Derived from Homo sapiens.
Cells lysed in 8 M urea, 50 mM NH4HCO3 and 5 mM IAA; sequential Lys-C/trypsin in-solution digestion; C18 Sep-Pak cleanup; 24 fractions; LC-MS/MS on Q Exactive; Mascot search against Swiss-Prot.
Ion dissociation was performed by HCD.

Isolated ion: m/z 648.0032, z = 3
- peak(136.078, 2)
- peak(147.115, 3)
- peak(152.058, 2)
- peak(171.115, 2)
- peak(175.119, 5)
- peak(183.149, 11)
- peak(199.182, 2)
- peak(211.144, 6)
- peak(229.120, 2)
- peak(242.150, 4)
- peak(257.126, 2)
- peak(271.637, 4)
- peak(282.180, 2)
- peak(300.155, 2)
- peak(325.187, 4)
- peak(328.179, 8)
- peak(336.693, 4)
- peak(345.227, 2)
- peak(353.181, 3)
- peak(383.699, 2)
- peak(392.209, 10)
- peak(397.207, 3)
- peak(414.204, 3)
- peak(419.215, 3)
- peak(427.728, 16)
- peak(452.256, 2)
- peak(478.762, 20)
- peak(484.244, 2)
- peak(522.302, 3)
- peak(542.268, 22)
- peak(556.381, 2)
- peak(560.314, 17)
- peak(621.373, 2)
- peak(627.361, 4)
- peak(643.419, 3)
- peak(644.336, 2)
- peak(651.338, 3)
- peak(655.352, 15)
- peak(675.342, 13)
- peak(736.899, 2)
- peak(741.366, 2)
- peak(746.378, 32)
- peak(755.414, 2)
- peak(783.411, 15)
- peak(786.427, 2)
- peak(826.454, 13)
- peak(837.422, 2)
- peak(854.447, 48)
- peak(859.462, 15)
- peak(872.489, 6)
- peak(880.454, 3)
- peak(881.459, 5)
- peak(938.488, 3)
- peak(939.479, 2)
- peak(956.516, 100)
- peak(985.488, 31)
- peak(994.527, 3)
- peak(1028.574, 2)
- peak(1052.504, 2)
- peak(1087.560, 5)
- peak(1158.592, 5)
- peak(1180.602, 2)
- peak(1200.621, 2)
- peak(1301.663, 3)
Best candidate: RQEQIQAMPLADSQAVR at M+1
Match confidence: good
Also possible: -
PTMs: none
Calculated monoisotopic mass: 1939.9898 Da
Explained intensity: 84%
Bonds covered: 11 of 16
From protein: Plectin (PLEC, Q15149)
Position in protein: 1366-1382
Species: Homo sapiens
Order not shown by the fragments: R1-Q4, S13-Q14, A15-V16
Interpreted peaks:
  175.12 y1
  345.23 y3
  560.31 y5
  675.34 y6
  746.38 y7
  859.46 y8
  956.52 y9
  478.76 y9 2+
  1087.56 y10
  1158.59 y11
  542.27 b4
  271.64 b4 2+
  655.35 b5
  328.18 b5 2+
  783.41 b6
  392.21 b6 2+
  854.45 b7
  427.73 b7 2+
  985.49 b8
  383.70 b6-NH3 2+
  837.42 b7-NH3
  419.22 b7-NH3 2+
  484.24 b8-H2O 2+
  627.36 a5
  755.41 a6
  826.45 a7
  183.15 internal PL-CO
  211.14 internal PL
  242.15 internal QI
  282.18 internal PLA
  300.16 internal LAD
  397.21 internal PLAD